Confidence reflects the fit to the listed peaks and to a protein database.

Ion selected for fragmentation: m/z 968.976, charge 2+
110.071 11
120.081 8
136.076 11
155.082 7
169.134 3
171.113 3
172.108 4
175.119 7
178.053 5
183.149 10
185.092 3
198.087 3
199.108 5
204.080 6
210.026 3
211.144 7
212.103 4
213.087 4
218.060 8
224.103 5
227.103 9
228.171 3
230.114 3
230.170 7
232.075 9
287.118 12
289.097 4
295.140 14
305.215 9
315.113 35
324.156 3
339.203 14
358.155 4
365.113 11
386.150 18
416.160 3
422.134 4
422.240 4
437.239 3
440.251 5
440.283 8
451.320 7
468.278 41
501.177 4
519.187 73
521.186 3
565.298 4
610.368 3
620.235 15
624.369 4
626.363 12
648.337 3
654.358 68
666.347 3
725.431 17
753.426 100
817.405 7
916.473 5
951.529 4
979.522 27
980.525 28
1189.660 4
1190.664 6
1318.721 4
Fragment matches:
- y3 +C[Carbamidomethyl]AD, 365.113
- y4 +G, 422.134
- y5 +P, 519.187
- y6 +T, 620.235
- b1 +[TMTpro]-Y, 468.278
- b2 +W, 654.358
- b3 +V, 753.426
- b5 +PE, 979.522
- b7 +PL, 1189.660
- y5-18, 501.177
- a1, 440.283
- a2, 626.363
- a3, 725.431
- a5, 951.529
- internal PG, 155.082
- internal TP-28, 171.113
- internal PL-28, 183.149
- internal TP, 199.108
- internal C[Carbamidomethyl]A-28, 204.080
- internal PL, 211.144
- internal QT-18, 212.103
- internal GC[Carbamidomethyl], 218.060
- internal PE, 227.103
- internal QT, 230.114
- internal C[Carbamidomethyl]A, 232.075
- internal GC[Carbamidomethyl]A, 289.097
- internal PGC[Carbamidomethyl], 315.113
- internal PEP, 324.156
- internal PLQ, 339.203
- internal PGC[Carbamidomethyl]A, 386.150
- internal TPGC[Carbamidomethyl], 416.160
- internal PEPL, 437.239
- internal PLQT, 440.251
- internal PEPLQ, 565.298
- internal PEPLQT, 666.347
- imm(Y), 136.076
- whole tag, 305.215
- b5 13C, 980.525
Candidate sequences:
1. [TMTpro]-YWVPEPLQTPGC[Carbamidomethyl]AD (secure)
PTMs: a TMTpro tag on the N-terminus and carbamidomethylation on C12; Molecular formula: C82[13C]7H130N18[15N]2O26S; Bond coverage: 9 of 13; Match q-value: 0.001; Observed mass: 1935.937 Da; Order not shown by the fragments: P4-E5, P6-L7, C12-D14

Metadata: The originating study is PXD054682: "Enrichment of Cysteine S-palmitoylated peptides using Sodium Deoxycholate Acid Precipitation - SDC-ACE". Species in the dataset: Acyrthosiphon pisum and Mus musculus. Conditions of this sample: material: tissue membrane protein fraction (pooled TMT mix of six tissues); tmt channels: kidney, heart, brain, liver, brown adipose tissue, white adipose tissue (2 replicates each), tissue mixture; extract: SDC-ACE enriched de-palmitoylated peptides; method: TMTpro labelling, high pH RP fractionation, Orbitrap Exploris 480, HCD; fraction: high pH fraction 05. Digestion protease: trypsin. Peptide fragmentation: HCD.